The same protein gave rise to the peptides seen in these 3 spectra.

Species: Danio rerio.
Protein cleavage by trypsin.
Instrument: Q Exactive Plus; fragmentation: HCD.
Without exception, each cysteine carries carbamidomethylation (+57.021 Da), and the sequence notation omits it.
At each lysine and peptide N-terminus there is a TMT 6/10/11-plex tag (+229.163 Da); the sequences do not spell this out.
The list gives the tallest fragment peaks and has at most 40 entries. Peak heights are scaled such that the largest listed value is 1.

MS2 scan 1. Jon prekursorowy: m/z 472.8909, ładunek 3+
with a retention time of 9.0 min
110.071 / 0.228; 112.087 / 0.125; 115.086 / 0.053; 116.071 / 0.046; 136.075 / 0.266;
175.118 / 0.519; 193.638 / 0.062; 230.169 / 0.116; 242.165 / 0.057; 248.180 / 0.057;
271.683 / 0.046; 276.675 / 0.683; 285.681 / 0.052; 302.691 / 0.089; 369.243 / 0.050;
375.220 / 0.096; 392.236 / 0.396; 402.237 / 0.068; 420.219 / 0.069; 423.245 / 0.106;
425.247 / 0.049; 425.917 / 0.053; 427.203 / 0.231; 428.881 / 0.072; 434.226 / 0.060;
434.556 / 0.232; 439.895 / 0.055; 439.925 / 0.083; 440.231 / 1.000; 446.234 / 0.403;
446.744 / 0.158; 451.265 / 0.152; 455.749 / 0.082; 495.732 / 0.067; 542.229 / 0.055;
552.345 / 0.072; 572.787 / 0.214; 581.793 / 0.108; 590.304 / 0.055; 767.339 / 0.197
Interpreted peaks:
  110.07 imm H
  112.09 imm R-17
  175.12 y(1)
  193.64 b(1)^2
  230.17 tag ion
  242.17 b(2)^2
  276.68 b(3)-98^2
  427.20 y(3)
  440.23 precursor-98^3
  446.74 b(6)-98^2
  495.73 b(6)^2
  542.23 y(4)
  552.35 b(3)-98
  572.79 b(8)-98^2
  767.34 y(6)
Interpretation: RPS[Phospho]PQDHDR
Match confidence: 99%

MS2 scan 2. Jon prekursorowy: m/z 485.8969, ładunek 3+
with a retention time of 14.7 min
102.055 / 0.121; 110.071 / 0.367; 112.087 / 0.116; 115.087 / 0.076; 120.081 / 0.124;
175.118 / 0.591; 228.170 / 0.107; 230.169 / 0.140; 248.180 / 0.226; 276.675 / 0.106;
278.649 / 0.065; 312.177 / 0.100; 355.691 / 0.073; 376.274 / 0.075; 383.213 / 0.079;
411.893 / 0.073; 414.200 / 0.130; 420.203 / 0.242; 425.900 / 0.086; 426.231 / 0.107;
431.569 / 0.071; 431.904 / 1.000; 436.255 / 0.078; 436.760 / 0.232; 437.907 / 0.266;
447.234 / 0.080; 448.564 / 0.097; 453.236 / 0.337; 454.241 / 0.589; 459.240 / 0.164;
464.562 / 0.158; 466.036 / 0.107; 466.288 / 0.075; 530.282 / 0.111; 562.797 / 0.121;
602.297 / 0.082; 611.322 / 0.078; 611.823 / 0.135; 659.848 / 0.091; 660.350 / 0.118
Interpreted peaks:
  102.06 imm E
  110.07 imm H
  112.09 imm R-17
  120.08 imm F
  175.12 y(1)
  230.17 tag ion
  276.68 b(3)-98^2
  312.18 y(2)
  383.21 y(3)
  453.24 precursor-98^3
  464.56 precursor-64^3
  530.28 y(4)
Interpretation: RPS[Phospho]M[Oxidation]EFAHR
Match confidence: 98%

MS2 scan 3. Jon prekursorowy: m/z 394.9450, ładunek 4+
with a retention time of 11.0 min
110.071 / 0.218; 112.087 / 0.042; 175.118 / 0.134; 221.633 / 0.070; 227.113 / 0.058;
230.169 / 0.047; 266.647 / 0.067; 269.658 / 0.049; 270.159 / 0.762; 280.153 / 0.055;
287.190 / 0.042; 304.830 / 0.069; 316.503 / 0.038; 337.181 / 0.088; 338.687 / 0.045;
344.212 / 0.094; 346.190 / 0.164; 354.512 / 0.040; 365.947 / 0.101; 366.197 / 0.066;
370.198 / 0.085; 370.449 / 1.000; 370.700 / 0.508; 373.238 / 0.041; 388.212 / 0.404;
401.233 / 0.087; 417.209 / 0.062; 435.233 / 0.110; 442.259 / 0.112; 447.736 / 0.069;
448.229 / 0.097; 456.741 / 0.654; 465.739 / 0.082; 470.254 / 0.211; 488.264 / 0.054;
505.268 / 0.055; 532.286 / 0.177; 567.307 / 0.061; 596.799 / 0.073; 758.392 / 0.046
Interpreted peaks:
  110.07 imm H
  112.09 imm R-17
  175.12 y(1)
  230.17 tag ion
  266.65 y(4)^2
  287.19 b(1)
  304.83 y(7)^3
  337.18 y(8)^3
  344.21 b(2)
  370.45 precursor-98^4
  370.70 precursor-98^4 M+1
  373.24 a(3)
  388.21 y(6)^2
  401.23 b(3)
  435.23 y(3)
  447.74 y(7)-18^2
  448.23 y(7)-17^2
  456.74 y(7)^2
  470.25 b(4)-98
  505.27 y(8)^2
  532.29 y(4)
  567.31 b(5)-98
  596.80 y(11)-98^2
  758.39 y(6)-17
Interpretation: GGGS[Phospho]PHSRPPYR
Match confidence: 99%

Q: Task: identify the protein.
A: Hi37 (si:ch211-114c12.2, Q6DRQ1).

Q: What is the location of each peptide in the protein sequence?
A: RPSPQDHDR (173-181), RPSMEFAHR (258-266), GGGSPHSRPPYR (267-278).

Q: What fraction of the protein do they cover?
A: covered=30; length=613 residues; coverage=5%